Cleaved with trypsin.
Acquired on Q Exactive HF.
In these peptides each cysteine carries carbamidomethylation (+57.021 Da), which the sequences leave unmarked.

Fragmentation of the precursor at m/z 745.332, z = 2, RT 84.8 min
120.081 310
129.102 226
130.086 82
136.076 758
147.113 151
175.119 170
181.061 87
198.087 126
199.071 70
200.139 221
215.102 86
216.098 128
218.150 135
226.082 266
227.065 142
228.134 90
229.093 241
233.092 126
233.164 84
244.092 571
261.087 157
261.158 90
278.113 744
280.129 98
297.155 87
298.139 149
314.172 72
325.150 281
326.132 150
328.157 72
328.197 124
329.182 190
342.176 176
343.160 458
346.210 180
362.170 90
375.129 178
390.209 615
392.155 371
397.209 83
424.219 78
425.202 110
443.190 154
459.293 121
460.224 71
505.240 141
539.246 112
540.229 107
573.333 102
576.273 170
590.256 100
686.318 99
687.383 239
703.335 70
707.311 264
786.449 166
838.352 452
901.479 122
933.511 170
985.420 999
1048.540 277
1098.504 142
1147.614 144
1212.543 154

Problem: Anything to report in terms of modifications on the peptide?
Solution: The answer is no.

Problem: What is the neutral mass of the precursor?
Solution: Neutral mass: 1488.649 Da; formula: (m/z − 1.00728) × 2.

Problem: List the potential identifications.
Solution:
1. YNNIFMMADSGAR 0.99

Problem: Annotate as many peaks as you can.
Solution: 985.420 [b8], 136.076 [imm. Y], 278.113 [b2], 390.209 [y4], 838.352 [y8], 392.155 [b3], 120.081 [imm. F], 707.311 [y7], 229.093 [internal NN], 200.139 [internal NI-28], 375.129 [b3-17], 342.176 [internal NNI], 576.273 [y6], 175.119 [y1], 261.087 [b2-17], 1212.543 [y11], 1098.504 [y10], 505.240 [b4], 216.098 [internal SGA], 198.087 [internal SGA-18], 280.129 [y6-17^2+], 228.134 [internal NI], 261.158 [internal IF], 233.164 [internal IF-28]
Likely co-fragmented peptide: QDVVDFVNNIQAK/2 at m/z 745.39, with 147.113 [y1], 218.150 [y2], 244.092 [b2], 343.160 [b3], 346.210 [y3], 459.293 [y4], 573.333 [y5], 786.449 [y7], 933.511 [y8], 1048.540 [y9], 1147.614 [y10]